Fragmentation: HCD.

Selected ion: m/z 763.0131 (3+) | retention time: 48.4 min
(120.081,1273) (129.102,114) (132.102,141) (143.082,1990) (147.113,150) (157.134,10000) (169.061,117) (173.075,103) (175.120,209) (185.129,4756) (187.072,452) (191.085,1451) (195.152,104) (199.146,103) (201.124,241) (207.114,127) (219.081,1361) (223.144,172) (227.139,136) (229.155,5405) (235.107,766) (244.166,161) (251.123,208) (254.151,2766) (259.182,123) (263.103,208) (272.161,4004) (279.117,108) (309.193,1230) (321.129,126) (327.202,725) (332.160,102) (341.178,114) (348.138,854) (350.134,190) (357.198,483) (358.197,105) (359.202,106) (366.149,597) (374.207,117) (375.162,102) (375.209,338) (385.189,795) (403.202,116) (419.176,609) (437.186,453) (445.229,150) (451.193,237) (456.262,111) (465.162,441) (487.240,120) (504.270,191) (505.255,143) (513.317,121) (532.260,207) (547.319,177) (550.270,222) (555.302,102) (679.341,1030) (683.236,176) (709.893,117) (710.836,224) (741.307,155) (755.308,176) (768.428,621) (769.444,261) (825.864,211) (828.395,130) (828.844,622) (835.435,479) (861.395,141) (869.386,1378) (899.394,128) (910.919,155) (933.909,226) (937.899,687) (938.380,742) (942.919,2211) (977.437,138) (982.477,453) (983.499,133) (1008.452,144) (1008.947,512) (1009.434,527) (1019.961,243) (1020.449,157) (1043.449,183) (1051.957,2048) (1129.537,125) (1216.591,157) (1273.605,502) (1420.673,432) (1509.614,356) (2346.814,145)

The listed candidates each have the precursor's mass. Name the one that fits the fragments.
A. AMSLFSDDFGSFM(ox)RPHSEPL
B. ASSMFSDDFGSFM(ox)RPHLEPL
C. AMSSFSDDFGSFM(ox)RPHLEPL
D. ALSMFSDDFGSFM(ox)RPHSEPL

D fits best. Matched b and y fragment ions: 17 for A, 3 for B, 3 for C and 21 for D.

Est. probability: 99%
Peaks accounted for: 157.134 [a2], 229.155 [y2], 185.129 [b2], 272.161 [b3], 254.151 [b3-18], 942.919 [y16(2+)], 1051.957 [y18(2+)], 191.085 [int SM-28], 869.386 [y15(2+)], 219.081 [int SM], 120.081 [imm F], 679.341 [y6], 348.138 [int SMF-18], 385.189 [b4-18], 235.107 [int FS], 366.149 [int SMF], 1273.605 [y11], 835.435 [y7], 982.477 [y8], 465.162 [int FSDD], 1420.673 [y12], 375.209 [a4], 1019.961 [y18-64(2+)], 201.124 [int LS], 451.193 [int PHSE], 933.909 [y16-18(2+)], 710.836 [y12(2+)], 550.270 [b5], 825.864 [y14(2+)], 251.123 [int MF-28], 263.103 [int DF], 532.260 [b5-18], 350.134 [int FSD], 1043.449 [y18-17(2+)], 244.166 [a3], 1216.591 [y10], 910.919 [y16-64(2+)], 445.229 [y4], 1008.452 [y17(2+)], 132.102 [y1], 207.114 [int FS-28], 1129.537 [y9], 403.202 [b4], 279.117 [int MF], 358.197 [y3]